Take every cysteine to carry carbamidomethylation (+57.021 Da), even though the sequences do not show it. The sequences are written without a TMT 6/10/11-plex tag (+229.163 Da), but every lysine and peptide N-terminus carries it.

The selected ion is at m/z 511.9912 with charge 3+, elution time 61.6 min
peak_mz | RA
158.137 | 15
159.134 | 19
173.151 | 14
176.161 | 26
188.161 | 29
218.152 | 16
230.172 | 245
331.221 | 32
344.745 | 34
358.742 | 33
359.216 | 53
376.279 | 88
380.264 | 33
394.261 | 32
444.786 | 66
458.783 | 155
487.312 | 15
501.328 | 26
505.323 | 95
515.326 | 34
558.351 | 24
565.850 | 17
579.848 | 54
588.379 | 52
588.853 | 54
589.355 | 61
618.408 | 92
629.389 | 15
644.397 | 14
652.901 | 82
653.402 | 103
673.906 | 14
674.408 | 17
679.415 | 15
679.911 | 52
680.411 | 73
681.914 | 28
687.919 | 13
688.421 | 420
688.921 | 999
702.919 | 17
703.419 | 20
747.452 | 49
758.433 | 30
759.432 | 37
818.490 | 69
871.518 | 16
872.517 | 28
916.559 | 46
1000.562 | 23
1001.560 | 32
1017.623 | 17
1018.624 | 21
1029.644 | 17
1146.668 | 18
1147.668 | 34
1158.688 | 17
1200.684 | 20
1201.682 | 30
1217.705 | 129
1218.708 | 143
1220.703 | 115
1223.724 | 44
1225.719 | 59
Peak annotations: tag ion (230.172), a1 (331.221), b2++ (358.742), b1 (359.216), y1 (376.279), b3++ (394.261), b4++ (458.783), y2-H2O (487.312), y2 (505.323), b5++ (515.326), int(KAE) (558.351), b6++ (579.848), y6++ (588.379), y3 (618.408), y4 (747.452), y5 (818.490), b4 (916.559), b5 (1029.644), b6 (1158.688)
Candidate: EKAEIEK, 0.99
Modifications: only the fixed ones; Elemental formula: C60[13C]12H123N12[15N]3O20; Calculated mass: 1532.9382 Da; Mass error: +8.8 ppm; Intensity explained: 28%; Protein: UvrB/UvrC protein (Dhaf_0387, B8G1T1); Order taken from the database: none

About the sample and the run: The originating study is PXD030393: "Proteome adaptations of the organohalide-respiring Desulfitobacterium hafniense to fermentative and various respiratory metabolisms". Sample source (organism): Desulfitobacterium hafniense DCB-2. Sample details: strain: DCB-2; material: cells; extract: OFF-Gel peptide fraction; fraction: 03. Protein digestion was performed with trypsin. The mass spectrometer used was Orbitrap Fusion Lumos, with HCD as the fragmentation method.